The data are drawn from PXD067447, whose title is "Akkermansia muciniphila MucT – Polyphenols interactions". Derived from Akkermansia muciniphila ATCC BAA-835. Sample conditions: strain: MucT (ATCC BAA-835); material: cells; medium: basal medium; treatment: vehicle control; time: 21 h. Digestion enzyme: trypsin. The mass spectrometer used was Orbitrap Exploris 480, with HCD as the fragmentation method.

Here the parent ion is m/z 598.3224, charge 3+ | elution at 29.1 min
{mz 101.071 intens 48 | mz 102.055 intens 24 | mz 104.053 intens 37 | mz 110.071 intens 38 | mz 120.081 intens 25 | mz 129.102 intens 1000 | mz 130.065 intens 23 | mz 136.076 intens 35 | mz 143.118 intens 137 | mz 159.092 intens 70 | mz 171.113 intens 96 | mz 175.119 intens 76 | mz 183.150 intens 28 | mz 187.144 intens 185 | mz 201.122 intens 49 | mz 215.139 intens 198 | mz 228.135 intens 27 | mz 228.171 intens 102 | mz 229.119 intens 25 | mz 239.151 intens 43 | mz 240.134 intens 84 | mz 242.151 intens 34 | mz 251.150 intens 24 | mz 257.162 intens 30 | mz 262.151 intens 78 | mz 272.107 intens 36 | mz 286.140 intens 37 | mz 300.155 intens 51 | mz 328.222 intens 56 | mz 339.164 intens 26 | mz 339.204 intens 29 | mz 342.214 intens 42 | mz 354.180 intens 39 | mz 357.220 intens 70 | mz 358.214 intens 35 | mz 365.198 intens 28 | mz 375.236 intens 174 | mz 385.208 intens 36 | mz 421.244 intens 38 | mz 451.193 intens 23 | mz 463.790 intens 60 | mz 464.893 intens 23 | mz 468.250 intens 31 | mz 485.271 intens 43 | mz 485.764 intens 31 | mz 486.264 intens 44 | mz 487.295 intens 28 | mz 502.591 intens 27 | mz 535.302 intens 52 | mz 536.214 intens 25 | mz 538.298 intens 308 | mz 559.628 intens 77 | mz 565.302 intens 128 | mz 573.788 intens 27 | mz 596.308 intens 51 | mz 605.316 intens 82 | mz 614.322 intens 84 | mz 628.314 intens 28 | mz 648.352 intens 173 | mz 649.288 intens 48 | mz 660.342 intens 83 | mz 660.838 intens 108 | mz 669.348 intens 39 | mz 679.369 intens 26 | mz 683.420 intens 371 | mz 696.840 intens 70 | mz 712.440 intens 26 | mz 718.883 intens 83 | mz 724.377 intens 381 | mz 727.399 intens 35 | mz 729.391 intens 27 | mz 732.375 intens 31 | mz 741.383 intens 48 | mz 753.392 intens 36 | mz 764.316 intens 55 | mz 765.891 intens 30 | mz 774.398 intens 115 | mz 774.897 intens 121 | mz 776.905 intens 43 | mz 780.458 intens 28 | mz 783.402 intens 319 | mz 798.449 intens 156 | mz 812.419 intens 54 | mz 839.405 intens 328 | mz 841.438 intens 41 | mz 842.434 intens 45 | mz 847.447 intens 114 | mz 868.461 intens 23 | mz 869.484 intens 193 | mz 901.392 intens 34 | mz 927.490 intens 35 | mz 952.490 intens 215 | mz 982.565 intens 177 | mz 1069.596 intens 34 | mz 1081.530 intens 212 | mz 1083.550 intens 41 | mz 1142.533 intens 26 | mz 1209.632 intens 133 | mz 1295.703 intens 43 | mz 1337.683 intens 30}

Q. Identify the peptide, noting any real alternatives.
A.
1. VKEVQKEIDWYLSR (confidence 0.99)

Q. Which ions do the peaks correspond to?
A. 724.377: y5 | 839.405: y6 | 783.402: y12 2+ | 538.298: y4 | 952.490: y7 | 1081.530: y8 | 375.236: y3 | 1209.632: y9 | 565.302: y13 3+ | 774.897: y12-NH3 2+ | 774.398: y12-H2O 2+ | 847.447: y13 2+ | 660.838: y10-NH3 2+ | 228.171: b2 | 718.883: y11 2+ | 660.342: y10-H2O 2+ | 605.316: y9 2+ | 262.151: y2 | 175.119: y1 | 159.092: imm. W | 357.220: b3 | 535.302: b9 2+ | 596.308: y9-H2O 2+ | 201.122: int(LS) | 101.071: imm. Q | 485.271: int(KEVQ) | 669.348: y10 2+ | 354.180: y5-NH3 2+ | 421.244: b7 2+ | 358.214: y3-NH3 | 136.076: imm. Y | 1069.596: b9 | 257.162: int(QK) | 1337.683: y10 | 339.204: b3-H2O | 228.135: int(VQ) | 712.440: b6 | 229.119: int(EV) | 102.055: imm. E
Likely interfering peptide: TLLADPVAAAVR (2+, m/z 598.86): 215.139: b2 | 328.222: b3 | 683.420: y7 | 798.449: y8 | 869.484: y9 | 982.565: y10